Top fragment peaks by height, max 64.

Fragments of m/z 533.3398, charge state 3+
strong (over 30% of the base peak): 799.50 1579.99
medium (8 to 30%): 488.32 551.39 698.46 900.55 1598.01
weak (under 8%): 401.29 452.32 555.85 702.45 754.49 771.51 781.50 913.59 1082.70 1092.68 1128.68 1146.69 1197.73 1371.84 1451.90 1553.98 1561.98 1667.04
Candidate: KPLIVFTPK[hydroxyisobutyryl]SLLR (probable)
Elemental formula: C77H132N18O18
Monoisotopic mass: 1596.9967 Da
Error: +0.5 ppm
Intensity explained: 77%
Backbone bonds with an ion: 7 of 12
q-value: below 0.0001
Residues the ladder does not order: K1-I4, L11-R13
Ions assigned: 401.29 y(3); 452.32 b(4); 488.32 y(4); 551.39 b(5); 555.85 b(9)^2+; 698.46 b(6); 702.45 y(5); 771.51 a(7); 781.50 b(7)-H2O; 799.50 b(7); 900.55 y(7); 1092.68 b(9)-H2O; 1128.68 y(9)-H2O; 1146.69 y(9); 1197.73 b(10); 1451.90 y(12)-H2O; 1598.01 prec

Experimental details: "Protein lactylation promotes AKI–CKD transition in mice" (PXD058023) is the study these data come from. Organism: Mus musculus. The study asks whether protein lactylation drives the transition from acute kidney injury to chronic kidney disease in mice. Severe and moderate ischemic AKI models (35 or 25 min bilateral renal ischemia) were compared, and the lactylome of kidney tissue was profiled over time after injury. Sample conditions: material: kidney. Digestion enzyme: trypsin. Instrument for these spectra: timsTOF Pro. Peaks come from MaxQuant's processed lists, in which most multiply charged fragments are given as 1+.